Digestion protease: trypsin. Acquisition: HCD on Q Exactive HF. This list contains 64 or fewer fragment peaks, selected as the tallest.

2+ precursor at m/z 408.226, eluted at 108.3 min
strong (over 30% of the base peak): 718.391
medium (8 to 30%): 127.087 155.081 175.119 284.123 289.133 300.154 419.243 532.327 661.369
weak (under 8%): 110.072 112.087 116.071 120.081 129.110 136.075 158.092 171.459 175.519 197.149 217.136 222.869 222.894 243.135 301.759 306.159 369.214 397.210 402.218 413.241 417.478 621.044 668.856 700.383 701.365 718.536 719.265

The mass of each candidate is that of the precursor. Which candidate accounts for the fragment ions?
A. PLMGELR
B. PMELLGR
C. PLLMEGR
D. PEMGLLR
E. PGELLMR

Option E: PGELLMR.

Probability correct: 98%
Peak identities: 112.09 (imm R-NH3), 127.09 (a2), 155.08 (b2), 158.09 (y1-NH3), 175.12 (y1), 243.14 (internal EL), 284.12 (b3), 289.13 (y2-NH3), 300.15 (internal GEL), 306.16 (y2), 369.21 (a4), 397.21 (b4), 402.22 (y3-NH3), 413.24 (internal GELL), 419.24 (y3), 532.33 (y4), 661.37 (y5), 700.38 (y6-H2O), 701.37 (y6-NH3), 718.39 (y6)